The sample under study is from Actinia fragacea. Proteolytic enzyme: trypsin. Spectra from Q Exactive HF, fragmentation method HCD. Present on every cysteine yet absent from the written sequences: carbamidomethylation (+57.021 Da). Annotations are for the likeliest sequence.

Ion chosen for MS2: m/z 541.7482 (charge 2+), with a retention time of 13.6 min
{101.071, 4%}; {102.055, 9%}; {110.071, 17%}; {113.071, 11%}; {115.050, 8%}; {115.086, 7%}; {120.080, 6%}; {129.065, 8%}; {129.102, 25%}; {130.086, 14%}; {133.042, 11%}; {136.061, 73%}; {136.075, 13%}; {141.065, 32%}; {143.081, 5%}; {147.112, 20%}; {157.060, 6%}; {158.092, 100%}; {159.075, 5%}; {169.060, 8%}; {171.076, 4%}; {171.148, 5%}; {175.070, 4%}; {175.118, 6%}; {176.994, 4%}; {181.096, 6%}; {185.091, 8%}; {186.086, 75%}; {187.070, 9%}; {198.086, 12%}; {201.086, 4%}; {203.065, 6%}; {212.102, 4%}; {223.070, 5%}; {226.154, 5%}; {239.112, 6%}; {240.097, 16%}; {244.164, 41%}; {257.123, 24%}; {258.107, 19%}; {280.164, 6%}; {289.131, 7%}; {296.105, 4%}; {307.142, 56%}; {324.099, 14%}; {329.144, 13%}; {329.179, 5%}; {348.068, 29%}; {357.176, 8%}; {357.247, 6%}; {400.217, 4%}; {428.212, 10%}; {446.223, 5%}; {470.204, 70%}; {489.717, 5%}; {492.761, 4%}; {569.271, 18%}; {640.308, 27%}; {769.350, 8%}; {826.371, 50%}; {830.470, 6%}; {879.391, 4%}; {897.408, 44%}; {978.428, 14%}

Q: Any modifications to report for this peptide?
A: None.

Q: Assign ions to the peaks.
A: 147.112 [y1+], 307.142 [y2+], 470.204 [y3+], 569.271 [y4+], 640.308 [y5+], 769.350 [y6+], 826.371 [y7+], 897.408 [y8+], 186.086 [b2+], 257.123 [b3+], 129.102 [y1-H2O+], 130.086 [y1-NH3+], 289.131 [y2-H2O+], 879.391 [y8-H2O+], 169.060 [b2-NH3+], 239.112 [b3-H2O+], 240.097 [b3-NH3+], 158.092 [a2+], 101.071 [int(AG-CO)], 115.086 [int(AA-CO)], 129.065 [int(AG)], 143.081 [int(AA)], 159.075 [int(GE-CO)], 187.070 [int(GE)], 201.086 [int(EA)], 258.107 [int(AGE)], 296.105 [int(YC-CO)], 324.099 [int(YC)], 329.144 [int(AAGE)], 357.176 [int(GEAV)], 102.055 [immonium E], 133.042 [immonium C(cam)], 136.075 [immonium Y]

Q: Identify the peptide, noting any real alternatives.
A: NAAGEAVYCK
Reliability: confident

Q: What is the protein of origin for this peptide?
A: Catalase (LOC116300772, A0A6P8IFP3, Actinia tenebrosa), residues 221 to 230.

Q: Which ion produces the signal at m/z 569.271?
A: m/z 569.271 is y4+: the last 4 residues (VYCK), charge 1+.

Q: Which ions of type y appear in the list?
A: y1, y2, y3, y4, y5, y6, y7 and y8.